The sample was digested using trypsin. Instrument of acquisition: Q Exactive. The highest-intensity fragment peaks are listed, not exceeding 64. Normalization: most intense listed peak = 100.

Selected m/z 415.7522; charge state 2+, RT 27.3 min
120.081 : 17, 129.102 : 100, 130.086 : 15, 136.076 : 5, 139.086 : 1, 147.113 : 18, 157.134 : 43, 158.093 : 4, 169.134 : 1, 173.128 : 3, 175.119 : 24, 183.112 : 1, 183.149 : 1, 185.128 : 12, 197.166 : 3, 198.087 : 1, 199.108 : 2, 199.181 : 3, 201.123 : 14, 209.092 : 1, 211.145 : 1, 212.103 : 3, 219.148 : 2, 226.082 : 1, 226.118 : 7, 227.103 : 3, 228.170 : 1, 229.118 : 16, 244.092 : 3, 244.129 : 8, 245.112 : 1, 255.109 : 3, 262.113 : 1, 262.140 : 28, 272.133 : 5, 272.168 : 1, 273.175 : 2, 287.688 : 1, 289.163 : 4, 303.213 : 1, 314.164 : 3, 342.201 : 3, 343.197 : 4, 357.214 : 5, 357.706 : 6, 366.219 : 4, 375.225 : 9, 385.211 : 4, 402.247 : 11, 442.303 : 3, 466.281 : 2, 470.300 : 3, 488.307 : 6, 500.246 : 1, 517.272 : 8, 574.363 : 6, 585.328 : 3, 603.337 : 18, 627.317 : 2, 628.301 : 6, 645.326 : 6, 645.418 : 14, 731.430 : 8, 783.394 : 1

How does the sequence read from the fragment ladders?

A neutral mass of 829.490 Da follows from the precursor at m/z 415.7522 with charge 2+.

y fragments, read from the C-terminus, starting with one water and one proton (19.018):
y1 147.113: +128.095 = K
y2 262.140: +115.027 = D
y3 375.225: +113.085 = L/I
y4 488.307: +113.082 = L/I
y5 603.337: +115.030 = D
y6 731.430: +128.093 = K
Beyond the last y ion, up to the whole peptide (MH+): 99.07 = V

From the N-terminus, the b series, with one proton (1.007) as its origin:
b2 228.170: +227.163 = a gap consistent with K + V
b3 343.197: +115.027 = D

Peptide: VKDLIDK | calculated mass: 829.491 Da. Note that the steps do not separate L from I.

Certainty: high
Peaks accounted for: y1-H2O (129.102), y1-NH3 (130.086), y1 (147.113), b2-NH3 (211.145), b2 (228.170), y2-H2O (244.129), y2-NH3 (245.112), y2 (262.140), internal-DLI (342.201), b3 (343.197), y3-H2O (357.214), y6-NH3++ (357.706), y6++ (366.219), y3 (375.225), y4-H2O (470.300), y4 (488.307), y5-H2O (585.328), y5 (603.337), y6 (731.430)